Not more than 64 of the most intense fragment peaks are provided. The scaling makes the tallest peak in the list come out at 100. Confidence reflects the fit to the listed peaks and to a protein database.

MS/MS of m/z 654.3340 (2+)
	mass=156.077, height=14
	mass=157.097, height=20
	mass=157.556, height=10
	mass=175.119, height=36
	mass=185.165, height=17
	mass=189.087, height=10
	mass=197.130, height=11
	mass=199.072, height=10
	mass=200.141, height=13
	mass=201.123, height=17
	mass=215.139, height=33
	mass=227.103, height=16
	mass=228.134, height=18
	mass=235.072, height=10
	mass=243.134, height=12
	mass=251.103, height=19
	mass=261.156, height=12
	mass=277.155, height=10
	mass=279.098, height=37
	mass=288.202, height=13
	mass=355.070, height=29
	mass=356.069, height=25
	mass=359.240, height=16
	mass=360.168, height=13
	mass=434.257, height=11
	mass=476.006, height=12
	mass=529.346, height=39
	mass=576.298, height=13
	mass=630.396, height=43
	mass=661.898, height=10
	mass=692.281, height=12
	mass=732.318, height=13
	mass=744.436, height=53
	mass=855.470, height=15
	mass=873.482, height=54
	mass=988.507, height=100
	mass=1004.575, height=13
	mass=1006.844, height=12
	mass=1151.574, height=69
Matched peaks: {"988.507": "y9", "1151.574": "y10", "873.482": "y8", "744.436": "y7", "630.396": "y6", "529.346": "y5", "279.098": "internal YD", "175.119": "y1", "157.097": "b2", "251.103": "internal YD-CO", "359.240": "y3", "855.470": "y8-H2O", "576.298": "y10^2", "288.202": "y2"}
Possible identities:
- GVYDENTGLALR, near certain
Elemental formula: C56H90N16O20
Precursor mass error: +1.3 ppm
Share of listed intensity explained: 59%
Backbone bonds with an ion: 9 of 11
From protein: Alkyl hydroperoxide reductase C (ahpC1, O66779)
Location: 127-138

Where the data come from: The sample was taken from Aquifex aeolicus. Recorded for this sample: strain: VF5; material: cells; medium: SME mineral medium with thiosulfate under H2/CO2; time: late exponential phase; extract: total protein extract (5% SDS), S-Trap digestion. Peptides were generated by digestion with trypsin. Tandem mass spectra were obtained on Q Exactive by means of HCD fragmentation.